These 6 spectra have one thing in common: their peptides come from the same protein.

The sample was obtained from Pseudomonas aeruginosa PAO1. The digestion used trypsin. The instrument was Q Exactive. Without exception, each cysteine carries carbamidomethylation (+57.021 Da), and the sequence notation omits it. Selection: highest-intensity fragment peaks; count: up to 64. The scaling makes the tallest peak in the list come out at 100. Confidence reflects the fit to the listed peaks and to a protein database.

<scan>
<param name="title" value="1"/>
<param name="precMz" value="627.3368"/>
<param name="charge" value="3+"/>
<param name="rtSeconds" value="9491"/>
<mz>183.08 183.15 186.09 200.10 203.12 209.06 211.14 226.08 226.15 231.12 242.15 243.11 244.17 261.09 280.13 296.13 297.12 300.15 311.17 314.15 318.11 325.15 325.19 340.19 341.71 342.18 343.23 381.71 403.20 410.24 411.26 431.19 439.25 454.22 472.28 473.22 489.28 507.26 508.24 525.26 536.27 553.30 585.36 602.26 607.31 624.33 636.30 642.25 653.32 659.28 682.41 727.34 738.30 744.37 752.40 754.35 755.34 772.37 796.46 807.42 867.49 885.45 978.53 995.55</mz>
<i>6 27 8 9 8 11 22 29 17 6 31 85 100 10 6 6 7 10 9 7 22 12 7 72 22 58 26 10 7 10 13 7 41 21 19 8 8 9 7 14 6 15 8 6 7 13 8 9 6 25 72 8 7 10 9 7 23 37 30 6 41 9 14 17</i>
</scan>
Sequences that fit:
1. NQVMEGLLQANPIEVPK | very strong, 99%
Fragment annotation:
ion	m/z
internal PI-CO	183.15
internal AN	186.09
internal QA	200.10
internal VM-CO	203.12
internal PI	211.14
b2-NH3	226.08
y2-H2O	226.15
internal VM	231.12
internal LQ	242.15
b2	243.11
y2	244.17
internal ME	261.09
internal EGL	300.15
internal QAN	314.15
internal MEG	318.11
b3-NH3	325.15
internal NPI	325.19
internal PIE	340.19
y6 2+	341.71
b3	342.18
y3	343.23
internal PIEV	439.25
y4	472.28
b4	473.22
y9-H2O 2+	489.28
y5	585.36
b5	602.26
b6-NH3	642.25
b6	659.28
y6	682.41
a7	744.37
b7-H2O	754.35
b7-NH3	755.34
b7	772.37
y7	796.46
y8	867.49
b8	885.45
y9-NH3	978.53
y9	995.55

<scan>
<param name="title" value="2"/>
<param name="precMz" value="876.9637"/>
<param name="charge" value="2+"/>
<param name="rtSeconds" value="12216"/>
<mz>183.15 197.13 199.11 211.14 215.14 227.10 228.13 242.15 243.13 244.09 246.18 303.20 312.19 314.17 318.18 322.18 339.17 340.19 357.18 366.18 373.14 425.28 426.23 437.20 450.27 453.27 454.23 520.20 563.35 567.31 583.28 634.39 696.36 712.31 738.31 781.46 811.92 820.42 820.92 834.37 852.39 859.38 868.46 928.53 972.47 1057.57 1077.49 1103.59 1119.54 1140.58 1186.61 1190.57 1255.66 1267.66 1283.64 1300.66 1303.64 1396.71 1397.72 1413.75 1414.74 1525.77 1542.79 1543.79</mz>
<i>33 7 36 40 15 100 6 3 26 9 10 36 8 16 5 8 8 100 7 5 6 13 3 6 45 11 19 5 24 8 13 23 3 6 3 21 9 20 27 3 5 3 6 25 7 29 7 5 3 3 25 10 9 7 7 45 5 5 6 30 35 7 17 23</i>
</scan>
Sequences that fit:
1. LPELNEEFFALFGVK | very strong, 99%
Fragment annotation:
ion	m/z
a2	183.15
internal PE-CO	199.11
b2	211.14
internal EL-CO	215.14
internal PE	227.10
internal LN	228.13
internal EL	243.13
internal NE	244.09
y2	246.18
y3	303.20
a3	312.19
internal LFG	318.18
b3-H2O	322.18
internal ELN-H2O	339.17
b3	340.19
internal ELN	357.18
internal FFA	366.18
internal NEE	373.14
a4	425.28
y4	450.27
b4	453.27
internal PELN	454.23
internal NEEF	520.20
y5	563.35
b5	567.31
y6	634.39
b6	696.36
internal PELNEE	712.31
y7	781.46
y14-NH3 2+	811.92
y14 2+	820.42
y14 2+ isotope	820.92
p-NH3 2+	868.46
y8	928.53
b8	972.47
y9	1057.57
b9	1119.54
y10	1186.61
b10	1190.57
y11-NH3	1283.64
y11	1300.66
b11	1303.64
y12-NH3	1396.71
y12-NH3 isotope	1397.72
y12	1413.75
y13-NH3	1525.77
y13	1542.79
y13 isotope	1543.79

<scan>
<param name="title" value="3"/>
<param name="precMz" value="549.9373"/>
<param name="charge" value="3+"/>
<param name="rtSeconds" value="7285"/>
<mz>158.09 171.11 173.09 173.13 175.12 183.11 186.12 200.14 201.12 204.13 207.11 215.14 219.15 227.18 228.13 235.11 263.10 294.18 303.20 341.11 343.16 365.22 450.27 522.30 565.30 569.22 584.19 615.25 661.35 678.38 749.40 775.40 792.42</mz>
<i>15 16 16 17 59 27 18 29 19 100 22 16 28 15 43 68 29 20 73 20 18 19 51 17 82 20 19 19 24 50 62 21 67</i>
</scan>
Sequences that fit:
1. AAQNDDQLNIDFVGK | very strong, 99%
Fragment annotation:
ion	m/z
y2-H2O	186.12
internal LN-CO	200.14
y2	204.13
internal LN	228.13
internal DF-CO	235.11
internal DF	263.10
y3	303.20
internal NID	343.16
y4	450.27
y5	565.30
b6	615.25
y6-NH3	661.35
y6	678.38
y7-NH3	775.40
y7	792.42

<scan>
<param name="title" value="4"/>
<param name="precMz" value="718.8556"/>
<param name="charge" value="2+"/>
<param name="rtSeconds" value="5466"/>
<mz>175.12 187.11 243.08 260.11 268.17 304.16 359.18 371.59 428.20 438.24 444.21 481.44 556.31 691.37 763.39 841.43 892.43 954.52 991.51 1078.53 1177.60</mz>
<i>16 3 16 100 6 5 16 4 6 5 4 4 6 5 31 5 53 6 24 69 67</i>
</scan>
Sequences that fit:
1. MQVSVESTSALER | very strong, 99%
Fragment annotation:
ion	m/z
y1	175.12
internal VS	187.11
b2-NH3	243.08
b2	260.11
y2	304.16
b3	359.18
b4-H2O	428.20
y7	763.39
y8	892.43
y9	991.51
y10	1078.53
y11	1177.60

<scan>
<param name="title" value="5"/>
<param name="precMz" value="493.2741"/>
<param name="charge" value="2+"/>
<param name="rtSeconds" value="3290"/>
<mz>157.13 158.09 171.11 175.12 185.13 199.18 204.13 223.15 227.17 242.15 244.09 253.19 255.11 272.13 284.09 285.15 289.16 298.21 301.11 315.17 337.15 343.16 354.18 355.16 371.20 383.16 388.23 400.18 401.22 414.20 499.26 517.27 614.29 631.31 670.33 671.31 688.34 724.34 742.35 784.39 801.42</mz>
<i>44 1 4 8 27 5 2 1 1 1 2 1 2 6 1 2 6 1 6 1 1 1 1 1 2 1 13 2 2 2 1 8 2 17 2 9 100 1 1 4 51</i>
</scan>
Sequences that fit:
1. ALIGNEVNR | very strong, 99%
Fragment annotation:
ion	m/z
a2	157.13
y1-NH3	158.09
internal IG	171.11
y1	175.12
b2	185.13
internal LI-CO	199.18
internal LI	227.17
internal NE	244.09
y2-NH3	272.13
internal IGN	285.15
y2	289.16
b3	298.21
internal GNE	301.11
internal NEV	343.16
y3-NH3	371.20
y3	388.23
internal GNEV	400.18
y7 2+	401.22
internal IGNE	414.20
y4-H2O	499.26
y4	517.27
y5-NH3	614.29
y5	631.31
y6-H2O	670.33
y6-NH3	671.31
y6	688.34
y7-NH3	784.39
y7	801.42

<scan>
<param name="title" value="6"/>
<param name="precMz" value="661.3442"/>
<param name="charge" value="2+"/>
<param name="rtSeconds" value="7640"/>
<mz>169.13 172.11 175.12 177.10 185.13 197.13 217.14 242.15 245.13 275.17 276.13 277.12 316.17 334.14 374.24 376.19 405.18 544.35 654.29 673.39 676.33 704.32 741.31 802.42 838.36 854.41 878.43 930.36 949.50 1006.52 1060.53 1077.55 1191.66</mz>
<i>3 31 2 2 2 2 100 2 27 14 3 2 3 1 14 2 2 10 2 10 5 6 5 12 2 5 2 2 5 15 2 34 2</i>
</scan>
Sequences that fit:
1. MIAGFEEGLVGAK | very strong, 99%
Fragment annotation:
ion	m/z
internal IA	185.13
a2	217.14
internal IAG	242.15
b2	245.13
y3	275.17
internal AGF	276.13
b3	316.17
internal GFE	334.14
y4	374.24
internal AGFE	405.18
y6	544.35
y7	673.39
y8	802.42
y9	949.50
y10	1006.52
y11-NH3	1060.53
y11	1077.55

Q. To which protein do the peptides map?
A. Trigger factor (tig, Q9I2U2).

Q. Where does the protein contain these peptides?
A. MQVSVESTSALER (1-13), AAQNDDQLNIDFVGK (157-171), MIAGFEEGLVGAK (194-206), LPELNEEFFALFGVK (245-259), NQVMEGLLQANPIEVPK (288-304), ALIGNEVNR (305-313).

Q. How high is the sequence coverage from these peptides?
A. That is 82 of 436 residues, so 19%.